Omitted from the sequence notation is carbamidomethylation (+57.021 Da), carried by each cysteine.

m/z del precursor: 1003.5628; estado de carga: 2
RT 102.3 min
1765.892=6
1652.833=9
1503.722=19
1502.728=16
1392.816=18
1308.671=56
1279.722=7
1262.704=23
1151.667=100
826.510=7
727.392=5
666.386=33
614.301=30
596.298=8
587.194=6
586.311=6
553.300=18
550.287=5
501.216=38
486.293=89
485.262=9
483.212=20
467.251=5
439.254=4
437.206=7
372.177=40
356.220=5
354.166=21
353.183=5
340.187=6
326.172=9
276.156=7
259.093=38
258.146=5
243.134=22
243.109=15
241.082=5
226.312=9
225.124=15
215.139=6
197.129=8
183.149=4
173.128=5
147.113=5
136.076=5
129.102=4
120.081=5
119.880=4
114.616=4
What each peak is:
y1 147.113
y2 276.156
y4 486.293
y7 826.510
y10 1151.667
y11 1279.722
y12 1392.816
b2 243.134
b3 372.177
b4 501.216
b5 614.301
b6 727.392
y1-H2O 129.102
y2-H2O 258.146
y11-NH3 1262.704
b2-H2O 225.124
b3-H2O 354.166
b4-H2O 483.212
b5-H2O 596.298
a2 215.139
a5 586.311
internal-EE-H2O 241.082
internal-EE 259.093
internal-PLD 326.172
internal-PLE 340.187
internal-EIL 356.220
internal-PLDI 439.254
internal-LEEI 485.262
internal-PLDIN 553.300
internal-PLDINI 666.386
Best hit: ELEEILQPLDINIPLEK
Confidence in the match: 90%
Competing matches: none in contention
Theoretical neutral mass: 2005.0983 Da
Error: +6.3 ppm
Explained intensity: 76%
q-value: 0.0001
Order taken from the database: E1-L2, P8-D10, I11-I13, P14-L15

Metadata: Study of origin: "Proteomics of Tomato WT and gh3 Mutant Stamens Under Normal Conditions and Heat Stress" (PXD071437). Organism(s): Solanum lycopersicum. Conditions of this sample: strain: Micro-Tom; material: stamens from 10 mm floral buds. enzyme=trypsin. The instrument in this experiment was Q Exactive.